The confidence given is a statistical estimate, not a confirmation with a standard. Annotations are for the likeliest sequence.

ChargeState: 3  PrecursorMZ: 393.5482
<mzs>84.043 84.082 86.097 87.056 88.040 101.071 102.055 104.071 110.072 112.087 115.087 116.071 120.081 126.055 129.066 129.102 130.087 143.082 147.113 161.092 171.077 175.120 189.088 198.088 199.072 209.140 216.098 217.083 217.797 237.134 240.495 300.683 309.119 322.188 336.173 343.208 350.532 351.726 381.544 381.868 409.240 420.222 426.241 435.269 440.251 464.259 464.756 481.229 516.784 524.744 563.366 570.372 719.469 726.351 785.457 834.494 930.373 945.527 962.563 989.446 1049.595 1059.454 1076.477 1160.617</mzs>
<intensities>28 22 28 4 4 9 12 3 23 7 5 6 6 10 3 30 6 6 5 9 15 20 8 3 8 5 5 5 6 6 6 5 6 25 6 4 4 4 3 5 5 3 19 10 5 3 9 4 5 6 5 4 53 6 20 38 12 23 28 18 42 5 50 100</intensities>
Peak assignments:
175.120 → y1 +R
322.188 → y2 +F
435.269 → y3 +I
563.366 → y4 +K
719.469 → y5 +R
834.494 → y6 +D
962.563 → y7 +Q
1049.595 → y8 +S
350.532 → y8+++
217.083 → b2 +ES
351.726 → y5-NH3++
409.240 → y6-NH3++
945.527 → y7-NH3
516.784 → y8-NH3++
199.072 → b2-H2O
726.351 → b6-H2O
420.222 → b7-H2O++
102.055 → a1
189.088 → a2
84.043 → imm(E-H2O)
84.082 → imm(K-NH3)
86.097 → imm(L/I)
88.040 → imm(D)
101.071 → imm(Q)
112.087 → imm(R-NH3)
120.081 → imm(F)
Peptide call: ESQDRKIFR
How sure: almost certain, 99%
Alternatives: n/a
Monoisotopic mass: 1177.6204 Da
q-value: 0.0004
Observed mass: 1177.623 Da
Residues whose order the peaks leave open: none

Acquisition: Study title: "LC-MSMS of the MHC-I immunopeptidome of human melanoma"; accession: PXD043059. Sample origin: Homo sapiens. Experimental condition: extract: MHC class I immunoprecipitated peptides. Proteolytic digestion was not part of the sample preparation. Instrument | orbitrap.